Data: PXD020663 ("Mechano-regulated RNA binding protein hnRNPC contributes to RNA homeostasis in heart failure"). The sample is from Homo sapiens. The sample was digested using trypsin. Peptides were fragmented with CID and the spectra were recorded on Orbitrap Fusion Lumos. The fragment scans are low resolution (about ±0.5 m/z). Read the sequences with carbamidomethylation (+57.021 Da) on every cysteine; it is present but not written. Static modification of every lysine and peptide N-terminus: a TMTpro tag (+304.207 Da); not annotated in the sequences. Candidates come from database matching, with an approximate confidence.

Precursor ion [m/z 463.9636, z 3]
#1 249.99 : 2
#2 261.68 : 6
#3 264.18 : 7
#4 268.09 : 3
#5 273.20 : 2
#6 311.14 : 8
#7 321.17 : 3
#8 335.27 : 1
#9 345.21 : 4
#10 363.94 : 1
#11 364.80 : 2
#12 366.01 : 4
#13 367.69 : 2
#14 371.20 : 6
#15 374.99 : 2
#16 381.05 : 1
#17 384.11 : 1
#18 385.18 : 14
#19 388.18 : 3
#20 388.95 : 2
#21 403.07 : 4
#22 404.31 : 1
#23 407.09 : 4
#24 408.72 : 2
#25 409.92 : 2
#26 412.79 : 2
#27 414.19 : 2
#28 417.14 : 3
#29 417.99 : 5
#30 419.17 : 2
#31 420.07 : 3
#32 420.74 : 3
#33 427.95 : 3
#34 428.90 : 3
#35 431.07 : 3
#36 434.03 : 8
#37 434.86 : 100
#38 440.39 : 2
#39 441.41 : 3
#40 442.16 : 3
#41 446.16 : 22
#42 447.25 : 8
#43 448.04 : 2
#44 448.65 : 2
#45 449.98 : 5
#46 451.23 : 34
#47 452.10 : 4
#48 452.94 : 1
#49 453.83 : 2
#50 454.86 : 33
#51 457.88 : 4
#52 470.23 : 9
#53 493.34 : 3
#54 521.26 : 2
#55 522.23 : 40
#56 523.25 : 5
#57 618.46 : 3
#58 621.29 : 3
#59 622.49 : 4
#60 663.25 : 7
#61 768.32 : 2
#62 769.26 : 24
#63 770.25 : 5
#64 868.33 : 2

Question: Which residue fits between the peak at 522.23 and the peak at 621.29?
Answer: A gap of 99.06 fits valine (V), residue mass 99.07.

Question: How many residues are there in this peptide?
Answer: Number of residues: 7.

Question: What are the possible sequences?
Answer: IFGFVAK
Certainty: 98%
Could also be: n/a

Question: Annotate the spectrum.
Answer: y1 (451.23), y2 (522.23), y3 (621.29), b4 (769.26), b5 (868.33), b5^2 (434.86), b6^2 (470.23), b4^2 or y4^2 (385.18), y1 13C (452.10), y2 13C (523.25), b4 13C (770.25)

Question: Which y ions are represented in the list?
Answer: y1, y2 and y3.

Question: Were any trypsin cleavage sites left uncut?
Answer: No missed sites.

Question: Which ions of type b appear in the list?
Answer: b4, b5 and b6.